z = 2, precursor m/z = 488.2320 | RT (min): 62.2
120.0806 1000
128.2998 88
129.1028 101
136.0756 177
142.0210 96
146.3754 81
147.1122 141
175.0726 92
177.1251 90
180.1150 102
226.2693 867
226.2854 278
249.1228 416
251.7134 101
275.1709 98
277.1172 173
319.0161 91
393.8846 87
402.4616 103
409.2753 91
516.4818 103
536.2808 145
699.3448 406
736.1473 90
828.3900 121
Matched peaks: 147.11 -> y(1) +K, 275.17 -> y(3) +GA, 536.28 -> y(6) +GGF, 699.34 -> y(7) +Y, 828.39 -> y(8) +E, 277.12 -> b(2) +FE, 129.10 -> y(1)-18, 249.12 -> a(2), 120.08 -> imm F, 136.08 -> imm Y
Candidate sequences:
1. FEYGGFGAK, 99%
PTMs: none; Calculated mass: 974.4498 Da; Precursor error: -0.3 ppm; Explained intensity: 54%; Bond coverage: 5 of 8; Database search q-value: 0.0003; Protein: ubiquitinyl hydrolase 1 (CHLRE_14g629300v5, A0A2K3CYM2); Location: 326-334; Observed mass: 974.449 Da

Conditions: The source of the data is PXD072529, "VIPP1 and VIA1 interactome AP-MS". Organisms in this study: Synechocystis sp. PCC 6803 and Chlamydomonas reinhardtii. Digitonin lysis, anti-VIPP1 (Protein A Dynabeads) or anti-FLAG M2 immunoprecipitation, SDS-PAGE, in-gel reduction, alkylation and trypsin digestion; nano-LC C18 with Orbitrap Exploris 480 FAIMS DDA or Orbitrap Astral DIA. Cleavage enzyme: trypsin. Fragmentation by HCD.